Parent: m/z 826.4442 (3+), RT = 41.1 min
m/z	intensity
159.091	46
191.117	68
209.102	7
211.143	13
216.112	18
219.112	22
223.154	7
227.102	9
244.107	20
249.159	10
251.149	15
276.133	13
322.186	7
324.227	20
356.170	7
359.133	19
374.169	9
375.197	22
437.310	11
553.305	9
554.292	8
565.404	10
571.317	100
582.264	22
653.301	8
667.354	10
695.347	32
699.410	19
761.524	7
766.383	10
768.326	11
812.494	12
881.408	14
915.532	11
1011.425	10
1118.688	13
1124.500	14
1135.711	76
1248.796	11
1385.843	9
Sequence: AFGWDAPEFAHLPLILKPVGNGK
P(correct): 0.90
Other possibilities: -
Modifications: none; Intensity explained: 86%; Cleavages seen: 10 of 22; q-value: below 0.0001; From protein: Glutamate--tRNA ligase (gltX, A5FL73); Protein positions: 238-260; Neutral mass: 2476.311 Da; Stretches of unproven order: A1-F2, W4-A6, P7-A10, P13-I15, P18-V19, G20-K23
Fragment ions: 375.20 = y4+, 571.32 = y6+, 699.41 = y7+, 812.49 = y8+, 1135.71 = y11+, 1248.80 = y12+, 1385.84 = y13+, 915.53 = y17++, 219.11 = b2+, 276.13 = b3+, 554.29 = y6-NH3+, 1118.69 = y11-NH3+, 191.12 = a2+, 209.10 = internal AH, 211.14 = internal LP, 216.11 = internal GW-CO, 223.15 = internal HL-CO, 227.10 = internal PE, 244.11 = internal GW, 251.15 = internal HL, 322.19 = internal AHL, 324.23 = internal LPL, 356.17 = internal FAH, 359.13 = internal GWD, 374.17 = internal PEF, 437.31 = internal LPLI, 565.40 = internal PLILK, 582.26 = internal PEFAH, 695.35 = internal PEFAHL, 159.09 = Imm-W

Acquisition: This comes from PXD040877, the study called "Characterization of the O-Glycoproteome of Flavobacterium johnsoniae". This one is from Flavobacterium johnsoniae UW101. The sample: strain: UW101; material: soluble fraction; extract: SDS-PAGE gel bands, trypsin digest. The peptides come from proteins digested with trypsin. Which instrument? Orbitrap Fusion Lumos.